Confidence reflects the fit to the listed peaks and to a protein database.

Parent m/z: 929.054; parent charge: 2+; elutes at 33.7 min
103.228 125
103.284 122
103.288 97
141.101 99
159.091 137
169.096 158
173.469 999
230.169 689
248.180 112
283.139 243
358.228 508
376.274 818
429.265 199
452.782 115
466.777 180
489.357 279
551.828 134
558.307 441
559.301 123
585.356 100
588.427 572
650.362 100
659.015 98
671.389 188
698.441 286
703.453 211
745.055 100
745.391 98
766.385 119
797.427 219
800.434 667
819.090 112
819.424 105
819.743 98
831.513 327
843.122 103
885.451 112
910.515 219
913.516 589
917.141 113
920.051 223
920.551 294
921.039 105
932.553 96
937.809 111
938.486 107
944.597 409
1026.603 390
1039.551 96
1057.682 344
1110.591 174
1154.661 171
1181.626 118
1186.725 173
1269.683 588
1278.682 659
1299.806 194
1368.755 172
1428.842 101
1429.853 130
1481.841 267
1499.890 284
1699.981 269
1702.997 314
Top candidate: (+229.16)-QAELELLQDVIK(+229.16) [0.99]
Modifications: a TMT 6/10/11-plex tag on the N-terminus and a TMT 6/10/11-plex tag on K12; Share of listed intensity explained: 59%; Backbone bonds with an ion: 11 of 11; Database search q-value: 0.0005; Taxon: Chaetomium thermophilum; Stretches of unproven order: none
Peaks accounted for: tag ion (230.169), b1 (358.228), y1 (376.274), b2 (429.265), y2 (489.357), b3 (558.307), y8-NH3^2 (585.356), y3 (588.427), b4 (671.389), y4 (703.453), b5 (800.434), y5 (831.513), b6 (913.516), precursor-H2O^2 (920.051), precursor-NH3^2 (920.551), y6 (944.597), b7 (1026.603), y7 (1057.682), b8 (1154.661), y8 (1186.725), b9 (1269.683), y9 (1299.806), b10 (1368.755), y10 (1428.842), y10 M+1 (1429.853), b11 (1481.841), y11 (1499.890)

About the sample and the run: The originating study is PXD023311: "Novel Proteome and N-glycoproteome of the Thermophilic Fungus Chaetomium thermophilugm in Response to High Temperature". The material is from Thermochaetoides thermophila. Peptides were generated by digestion with trypsin. Mass spectrometer Q Exactive Plus, fragmentation HCD.